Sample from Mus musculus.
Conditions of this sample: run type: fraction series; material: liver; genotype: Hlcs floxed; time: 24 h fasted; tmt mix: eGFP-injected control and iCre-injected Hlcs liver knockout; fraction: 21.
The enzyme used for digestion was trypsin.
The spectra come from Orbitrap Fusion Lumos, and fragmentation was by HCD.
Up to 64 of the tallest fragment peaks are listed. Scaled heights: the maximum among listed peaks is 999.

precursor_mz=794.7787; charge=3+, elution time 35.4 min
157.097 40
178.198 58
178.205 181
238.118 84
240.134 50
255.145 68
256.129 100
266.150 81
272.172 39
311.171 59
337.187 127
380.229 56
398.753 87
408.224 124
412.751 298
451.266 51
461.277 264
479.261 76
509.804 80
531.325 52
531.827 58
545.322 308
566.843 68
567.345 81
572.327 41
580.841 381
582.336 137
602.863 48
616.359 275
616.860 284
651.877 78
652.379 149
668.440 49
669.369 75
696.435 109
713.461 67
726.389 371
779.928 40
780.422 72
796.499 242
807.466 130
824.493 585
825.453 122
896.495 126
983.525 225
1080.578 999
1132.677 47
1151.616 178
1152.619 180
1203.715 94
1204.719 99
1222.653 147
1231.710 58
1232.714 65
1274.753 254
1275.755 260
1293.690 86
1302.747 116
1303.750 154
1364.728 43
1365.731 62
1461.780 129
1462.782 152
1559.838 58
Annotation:
272.17: y2 +PR
582.34: y6
669.37: y7 +S
726.39: y8 +G
825.45: y9 +V
896.50: y10 +A
983.53: y11 +S
1080.58: y12 +P
1151.62: y13 +A
1222.65: y14 +A
1293.69: y15 +A
1364.73: y16 +A
1461.78: y17 +P
696.44: b5
824.49: b6 +Q
412.75: b6 2+
461.28: b7 2+ +P
509.80: b8 2+ +P
545.32: b9 2+ +A
580.84: b10 2+ +A
1231.71: b11 +A
616.36: b11 2+
1302.75: b12 +A
651.88: b12 2+
255.15: y2-NH3
807.47: b6-NH3
572.33: b10-NH3 2+
668.44: a5
796.50: a6
1203.72: a11
1274.75: a12
157.10: internal-VG
238.12: internal-APS-H2O
240.13: internal-APA
256.13: internal-APS
266.15: internal-PPA
311.17: internal-APAA
337.19: internal-PPAA
408.22: internal-PPAAA
479.26: internal-PPAAAA
616.86: b11 2+ isotope
1152.62: y13 isotope
1204.72: a11 isotope
1232.71: b11 isotope
1275.76: a12 isotope
1303.75: b12 isotope
1365.73: y16 isotope
1462.78: y17 isotope
Candidates, best first:
1. [TMT6plex]-RAPAAQPPAAAAPSAVGSPAAAPR, 0.99
Theoretical neutral mass: 2381.3131 Da; Bonds covered: 15 of 23; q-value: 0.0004; Residues the ladder does not order: R1-A5, P19-A22, P23-R24